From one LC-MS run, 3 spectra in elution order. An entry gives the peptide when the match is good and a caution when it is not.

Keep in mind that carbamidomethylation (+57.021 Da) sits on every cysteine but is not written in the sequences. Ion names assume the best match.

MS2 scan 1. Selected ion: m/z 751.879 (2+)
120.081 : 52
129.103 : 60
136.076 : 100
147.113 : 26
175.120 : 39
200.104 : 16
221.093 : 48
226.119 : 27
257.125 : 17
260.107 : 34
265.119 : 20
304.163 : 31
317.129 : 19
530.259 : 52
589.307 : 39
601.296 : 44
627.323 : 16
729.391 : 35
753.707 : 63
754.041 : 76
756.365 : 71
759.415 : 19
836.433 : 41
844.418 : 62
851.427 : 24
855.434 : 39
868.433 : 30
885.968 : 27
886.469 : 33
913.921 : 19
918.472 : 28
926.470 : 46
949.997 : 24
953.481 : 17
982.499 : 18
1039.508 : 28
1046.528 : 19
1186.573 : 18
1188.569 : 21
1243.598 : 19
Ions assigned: [(147.113, "y1 +K"), (756.365, "b8"), (129.103, "y1-H2O"), (729.391, "y7-H2O"), (851.427, "b9-H2O")]
Potential peptides:
#1 [Gln->pyro-Glu]-QATKDAGTIAGMEVK (prob. 0.45)
Measured neutral mass: 1501.743 Da
Looks chimeric with: VCGFSTTPGSGFGTK, charge 2, m/z 751.85; its peaks: b2 260.107, b3 317.129, y11 1039.508, y12 1186.573, y13 1243.598

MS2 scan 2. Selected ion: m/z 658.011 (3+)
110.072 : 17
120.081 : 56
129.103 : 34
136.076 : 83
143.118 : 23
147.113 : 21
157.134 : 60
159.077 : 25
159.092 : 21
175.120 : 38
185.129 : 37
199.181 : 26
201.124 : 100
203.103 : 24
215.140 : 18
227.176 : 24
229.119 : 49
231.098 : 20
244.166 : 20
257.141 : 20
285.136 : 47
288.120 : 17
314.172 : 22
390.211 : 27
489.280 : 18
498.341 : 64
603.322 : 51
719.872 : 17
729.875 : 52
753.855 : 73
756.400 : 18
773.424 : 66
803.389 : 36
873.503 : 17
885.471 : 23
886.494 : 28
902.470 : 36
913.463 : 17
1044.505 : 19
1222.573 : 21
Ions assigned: [(147.113, "y1 +K"), (729.875, "y14++"), (231.098, "b2 +TE"), (288.120, "b3 +G"), (913.463, "b18++"), (129.103, "y1-H2O"), (203.103, "a2"), (314.172, "AIE internal"), (110.072, "imm(H)"), (136.076, "imm(Y)")]
Potential peptides:
#1 TEGIIPAIESAHAIAYGMK (prob. 0.65)
Measured neutral mass: 1971.011 Da

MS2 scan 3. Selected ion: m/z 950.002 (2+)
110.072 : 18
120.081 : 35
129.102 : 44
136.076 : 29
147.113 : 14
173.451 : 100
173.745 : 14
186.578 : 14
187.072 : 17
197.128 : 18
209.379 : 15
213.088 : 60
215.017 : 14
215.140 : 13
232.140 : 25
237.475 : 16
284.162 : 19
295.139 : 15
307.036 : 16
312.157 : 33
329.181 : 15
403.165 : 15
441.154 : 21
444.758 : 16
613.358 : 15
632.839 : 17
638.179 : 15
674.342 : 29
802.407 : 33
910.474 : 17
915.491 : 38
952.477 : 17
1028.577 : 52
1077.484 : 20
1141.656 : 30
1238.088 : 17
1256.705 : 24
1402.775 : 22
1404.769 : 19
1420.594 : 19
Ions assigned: [(232.140, "y2 +GR"), (674.342, "y6"), (802.407, "y7 +Q"), (915.491, "y8 +L"), (1028.577, "y9 +L"), (1141.656, "y10 +I"), (1402.775, "y12 +FN"), (312.157, "PDV internal"), (120.081, "imm(F)")]
Potential peptides:
#1 ANPDVFNILLQVLDDGR (prob. 0.90)
Modified residues: none
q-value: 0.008
Measured neutral mass: 1897.989 Da

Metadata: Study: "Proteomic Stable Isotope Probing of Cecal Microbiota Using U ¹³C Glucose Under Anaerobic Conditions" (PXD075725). Proteins extracted from anaerobic cultures, FASP trypsin digestion (30 kDa filters), desalted; 1 µg peptides on XSelect CSH C18 nanoLC, 90 min gradient, Orbitrap Fusion DDA, HCD MS2 at 30,000 resolution, 5 m/z isolation window. Sample conditions: organism: mouse cecal microbiota; treatment: 100% U-13C glucose labelling; medium: deoxygenated M9 medium with 0.3 g/L sodium thioglycolate; setting: anaerobic incubation. Proteins were proteolysed with trypsin. For these measurements the instrument was Orbitrap Fusion Lumos and fragmentation was done by HCD.